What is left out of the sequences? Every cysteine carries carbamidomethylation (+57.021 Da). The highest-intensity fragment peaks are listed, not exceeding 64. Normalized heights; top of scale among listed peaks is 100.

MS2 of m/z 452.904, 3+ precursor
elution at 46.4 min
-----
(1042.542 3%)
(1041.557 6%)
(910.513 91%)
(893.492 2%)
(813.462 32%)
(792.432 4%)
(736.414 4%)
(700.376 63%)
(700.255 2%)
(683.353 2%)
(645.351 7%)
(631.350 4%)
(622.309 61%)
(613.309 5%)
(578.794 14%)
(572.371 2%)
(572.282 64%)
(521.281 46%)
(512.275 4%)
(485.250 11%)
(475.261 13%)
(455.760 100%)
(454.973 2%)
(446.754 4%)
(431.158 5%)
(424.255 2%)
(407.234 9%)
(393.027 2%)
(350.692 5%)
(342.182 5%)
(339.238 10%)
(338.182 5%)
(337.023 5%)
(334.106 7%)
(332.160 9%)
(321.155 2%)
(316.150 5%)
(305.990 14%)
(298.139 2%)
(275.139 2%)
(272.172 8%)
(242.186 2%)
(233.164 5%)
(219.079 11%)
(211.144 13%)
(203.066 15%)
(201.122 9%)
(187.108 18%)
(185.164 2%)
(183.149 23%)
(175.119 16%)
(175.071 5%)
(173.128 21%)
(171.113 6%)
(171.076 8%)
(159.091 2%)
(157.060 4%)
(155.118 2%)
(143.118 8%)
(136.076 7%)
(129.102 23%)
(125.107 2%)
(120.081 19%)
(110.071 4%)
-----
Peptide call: LSDMPLKSFYR [99%]
Monoisotopic mass: 1355.6908 Da
Matched intensity: 79%
Bond coverage: 10 of 10
Protein: UDP-glucose:glycoprotein glucosyltransferase 1 (UGGT1, Q9NYU2)
Precursor neutral mass: 1355.690 Da
Interpreted peaks:
-----
(1042.542 3%) ?
(1041.557 6%) y8
(910.513 91%) y7
(893.492 2%) y7-NH3
(813.462 32%) y6
(792.432 4%) ?
(736.414 4%) ?
(700.376 63%) y5
(700.255 2%) ?
(683.353 2%) y5-NH3
(645.351 7%) ?
(631.350 4%) ?
(622.309 61%) y10++
(613.309 5%) y10-H2O++
(578.794 14%) y9++
(572.371 2%) ?
(572.282 64%) y4
(521.281 46%) y8++
(512.275 4%) y8-H2O++
(485.250 11%) y3
(475.261 13%) ?
(455.760 100%) y7++
(454.973 2%) ?
(446.754 4%) y7-H2O++
(431.158 5%) internal SDMP
(424.255 2%) ?
(407.234 9%) y6++
(393.027 2%) ?
(350.692 5%) y5++
(342.182 5%) y5-NH3++
(339.238 10%) internal PLK
(338.182 5%) y2
(337.023 5%) ?
(334.106 7%) internal SDM
(332.160 9%) ?
(321.155 2%) y2-NH3
(316.150 5%) b3
(305.990 14%) ?
(298.139 2%) b3-H2O
(275.139 2%) ?
(272.172 8%) ?
(242.186 2%) internal LK
(233.164 5%) ?
(219.079 11%) ?
(211.144 13%) internal PL
(203.066 15%) internal SD
(201.122 9%) b2
(187.108 18%) ?
(185.164 2%) ?
(183.149 23%) internal PL-CO
(175.119 16%) y1
(175.071 5%) internal SD-CO
(173.128 21%) a2
(171.113 6%) ?
(171.076 8%) ?
(159.091 2%) ?
(157.060 4%) ?
(155.118 2%) ?
(143.118 8%) ?
(136.076 7%) immonium Y
(129.102 23%) ?
(125.107 2%) ?
(120.081 19%) immonium F
(110.071 4%) ?
-----

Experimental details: The analysed material came from Homo sapiens. The digesting enzyme was trypsin. Fragmentation mode: HCD.